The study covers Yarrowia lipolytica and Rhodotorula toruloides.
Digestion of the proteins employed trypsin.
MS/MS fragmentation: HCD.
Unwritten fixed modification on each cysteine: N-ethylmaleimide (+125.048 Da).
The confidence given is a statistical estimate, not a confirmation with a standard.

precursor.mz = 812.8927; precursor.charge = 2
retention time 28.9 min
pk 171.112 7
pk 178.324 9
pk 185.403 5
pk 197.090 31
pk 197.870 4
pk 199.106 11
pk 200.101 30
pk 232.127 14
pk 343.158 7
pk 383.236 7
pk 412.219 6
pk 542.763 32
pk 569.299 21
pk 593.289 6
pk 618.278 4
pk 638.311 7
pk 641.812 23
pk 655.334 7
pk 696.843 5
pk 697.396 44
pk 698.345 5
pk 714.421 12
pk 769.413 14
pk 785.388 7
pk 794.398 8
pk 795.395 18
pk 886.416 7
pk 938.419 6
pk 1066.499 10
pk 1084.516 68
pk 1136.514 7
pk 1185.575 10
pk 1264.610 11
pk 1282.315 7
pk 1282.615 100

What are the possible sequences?
[Acetyl]-TAQPTPTTSDAEHVK (high)

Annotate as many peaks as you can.
171.112 is int. PT-CO; 197.090 is b2-H2O; 199.106 is int. PT; 200.101 is int. AQ; 343.158 is b3; 383.236 is y3; 542.763 is y10++; 593.289 is y11++; 638.311 is b6; 641.812 is y12++; 696.843 is y13-H2O++; 698.345 is y6; 886.416 is y8; 1066.499 is y10-H2O; 1084.516 is y10; 1185.575 is y11; 1264.610 is y12-H2O; 1282.615 is y12

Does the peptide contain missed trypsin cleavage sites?
Missed cleavages: none.

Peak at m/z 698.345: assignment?
Ion: y6. m/z: 698.345. Corresponds to the last 6 residues (DAEHVK), charge 1+.